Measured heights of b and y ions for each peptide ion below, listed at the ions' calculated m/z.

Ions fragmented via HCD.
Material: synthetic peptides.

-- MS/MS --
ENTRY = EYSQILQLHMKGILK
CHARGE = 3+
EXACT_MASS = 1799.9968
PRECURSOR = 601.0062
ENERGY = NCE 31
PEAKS
147.113 220 y1 / 260.197 160 y2 / 293.113 100 b2 / 373.281 10 y3 / 413.752 90 y7++ / 430.302 100 y4
470.294 130 y8++ / 508.204 10 b4 / 534.323 210 y9++ / 558.397 90 y5 / 590.865 999 y10++ / 621.288 20 b5
647.407 749 y11++ / 689.438 130 y6 / 711.437 150 y12++ / 754.953 639 y13++ / 826.497 200 y7 / 836.484 40 y14++
939.581 150 y8 / 1067.639 80 y9 / 1180.724 60 y10 / 1293.807 20 y11

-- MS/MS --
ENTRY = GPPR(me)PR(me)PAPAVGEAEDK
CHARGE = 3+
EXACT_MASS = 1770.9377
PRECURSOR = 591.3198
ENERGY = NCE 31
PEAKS
147.113 210 y1 / 155.081 10 b2 / 262.140 430 y2 / 345.214 50 b6++ / 374.180 10 y7++ / 391.182 30 y3
429.259 30 b8++ / 458.225 40 y9++ / 462.219 80 y4 / 513.304 30 b10++ / 562.838 70 b11++ / 648.284 40 y6
655.870 430 b13++ / 675.854 50 y13++ / 691.389 290 b14++ / 755.910 999 b15++ / 813.423 759 b16++ / 915.442 30 y9
1083.532 30 y11

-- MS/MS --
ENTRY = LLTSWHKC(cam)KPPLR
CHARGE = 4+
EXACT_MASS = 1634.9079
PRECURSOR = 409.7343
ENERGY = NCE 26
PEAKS
175.119 170 y1 / 227.175 110 b2 / 241.658 190 y4++ / 385.256 140 y3 / 385.721 30 y6++ / 407.894 80 y9+++
436.905 130 y10+++ / 449.768 60 y7++ / 470.587 999 y11+++ / 482.309 340 y4 / 508.282 340 y12+++ / 518.298 230 y8++
611.337 190 y9++ / 626.337 60 b10++ / 654.853 370 y10++ / 705.377 260 y11++ / 770.434 50 y6 / 898.529 50 y7

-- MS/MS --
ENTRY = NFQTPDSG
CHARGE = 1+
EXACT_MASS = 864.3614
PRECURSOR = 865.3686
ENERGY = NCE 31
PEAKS
262.119 270 b2 / 375.151 999 y4 / 390.177 639 b3 / 476.199 410 y5 / 491.225 380 b4

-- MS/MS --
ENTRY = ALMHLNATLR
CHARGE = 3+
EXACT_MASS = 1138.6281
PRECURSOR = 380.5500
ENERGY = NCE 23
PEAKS
175.119 40 y1 / 185.128 120 b2 / 288.203 50 y2 / 389.251 80 y3 / 412.741 280 y7++ / 453.228 10 b4
460.288 70 y4 / 478.261 999 y8++ / 534.803 310 y9++ / 566.312 20 b5 / 574.331 140 y5 / 680.355 30 b6
687.415 270 y6 / 824.474 60 y7

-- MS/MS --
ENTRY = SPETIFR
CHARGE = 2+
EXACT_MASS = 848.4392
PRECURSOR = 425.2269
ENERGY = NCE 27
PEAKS
175.119 70 y1 / 185.092 230 b2 / 314.135 70 b3 / 322.187 130 y2 / 381.711 999 y6++ / 415.182 30 b4
435.271 140 y3 / 536.319 539 y4 / 665.362 699 y5 / 762.414 80 y6

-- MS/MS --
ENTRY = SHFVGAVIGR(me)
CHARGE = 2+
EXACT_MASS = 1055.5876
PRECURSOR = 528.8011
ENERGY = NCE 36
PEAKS
189.135 100 y1 / 225.098 999 b2 / 246.156 20 y2 / 359.240 30 y3 / 372.167 400 b3 / 458.309 40 y4
471.235 20 b4 / 485.285 30 y9++ / 529.346 60 y5 / 586.367 420 y6 / 685.436 490 y7 / 832.504 709 y8

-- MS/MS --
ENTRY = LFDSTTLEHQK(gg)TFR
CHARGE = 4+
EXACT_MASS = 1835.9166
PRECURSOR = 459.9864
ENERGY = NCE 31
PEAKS
175.119 180 y1 / 261.160 340 b2 / 322.187 140 y2 / 333.190 50 y4++ / 376.187 240 b3 / 423.235 270 y3
425.226 50 y9+++ / 465.749 879 y6++ / 530.270 430 y7++ / 586.812 999 y8++ / 637.336 849 y9++ / 665.373 290 y4
687.860 400 y10++ / 731.376 450 y11++ / 788.889 330 y12++ / 793.432 579 y5 / 930.490 270 y6 / 1059.533 160 y7

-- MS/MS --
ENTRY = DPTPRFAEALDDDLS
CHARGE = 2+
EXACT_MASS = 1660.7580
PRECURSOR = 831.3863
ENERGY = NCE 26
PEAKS
213.087 70 b2 / 219.134 140 y2 / 314.135 210 b3 / 334.161 20 y3 / 449.188 10 y4 / 457.722 30 b8++
493.241 150 b9++ / 549.783 140 b10++ / 564.215 30 y5 / 567.289 20 b5 / 607.296 230 b11++ / 664.810 180 b12++
674.823 20 y12++ / 677.299 30 y6 / 714.357 30 b6 / 722.323 999 b13++ / 748.336 20 y7 / 773.873 20 y14++
778.865 170 b14++ / 785.394 90 b7 / 877.379 10 y8 / 914.437 160 b8 / 985.474 230 b9 / 1098.558 230 b10
1213.585 90 b11 / 1328.612 110 b12 / 1348.638 70 y12 / 1443.639 280 b13 / 1449.686 10 y13

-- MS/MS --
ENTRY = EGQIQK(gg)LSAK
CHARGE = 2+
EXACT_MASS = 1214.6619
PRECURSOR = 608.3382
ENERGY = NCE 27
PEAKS
147.113 150 y1 / 187.071 10 b2 / 218.150 160 y2 / 305.182 480 y3 / 315.130 460 b3 / 394.735 30 y6++
418.266 350 y4 / 428.214 100 b4 / 451.277 120 y7++ / 515.306 90 y8++ / 543.817 150 y9++ / 556.273 50 b5
660.404 659 y5 / 788.462 999 y6 / 798.410 60 b6 / 901.547 589 y7 / 911.495 70 b7 / 998.527 30 b8
1029.605 30 y8 / 1069.564 30 b9 / 1086.627 10 y9

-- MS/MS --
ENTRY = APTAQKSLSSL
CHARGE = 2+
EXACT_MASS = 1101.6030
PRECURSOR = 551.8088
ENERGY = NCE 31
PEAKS
132.102 330 y1 / 169.097 370 b2 / 219.134 470 y2 / 270.145 260 b3 / 306.166 100 y3 / 341.182 80 b4
342.687 20 b7++ / 399.229 20 b8++ / 419.250 10 y4 / 442.745 20 b9++ / 469.241 130 b5 / 486.261 60 b10++
506.282 30 y5 / 516.290 999 y10++ / 597.336 80 b6 / 634.377 240 y6 / 684.367 90 b7 / 762.436 240 y7
797.452 130 b8 / 833.473 420 y8 / 884.484 160 b9 / 934.520 609 y9 / 971.516 100 b10 / 1031.573 60 y10

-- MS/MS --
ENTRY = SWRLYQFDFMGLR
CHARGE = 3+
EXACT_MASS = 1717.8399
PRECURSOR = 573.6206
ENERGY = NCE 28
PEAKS
175.119 100 y1 / 238.636 30 y4++ / 274.119 100 b2 / 288.203 30 y2 / 312.170 80 y5++ / 345.224 709 y3
353.687 90 b5++ / 417.716 230 b6++ / 430.220 130 b3 / 443.218 50 y7++ / 476.265 769 y4 / 491.251 80 b7++
543.304 180 b4 / 548.764 140 b8++ / 622.298 30 b9++ / 623.333 999 y5 / 706.367 460 b5 / 723.372 300 y11++
738.360 979 y6 / 816.411 60 y12++ / 834.426 609 b6 / 885.429 689 y7 / 981.494 70 b7 / 1013.487 70 y8
1096.521 240 b8 / 1243.589 60 b9

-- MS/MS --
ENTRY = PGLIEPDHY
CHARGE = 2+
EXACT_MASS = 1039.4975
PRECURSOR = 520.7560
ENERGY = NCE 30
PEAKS
155.081 909 b2 / 182.081 50 y1 / 268.166 909 b3 / 319.140 350 y2 / 381.250 210 b4 / 430.219 220 b8++
434.167 50 y3 / 510.292 220 b5 / 531.220 999 y4 / 660.262 380 y5 / 722.372 200 b7 / 773.346 460 y6
886.430 270 y7 / 943.452 839 y8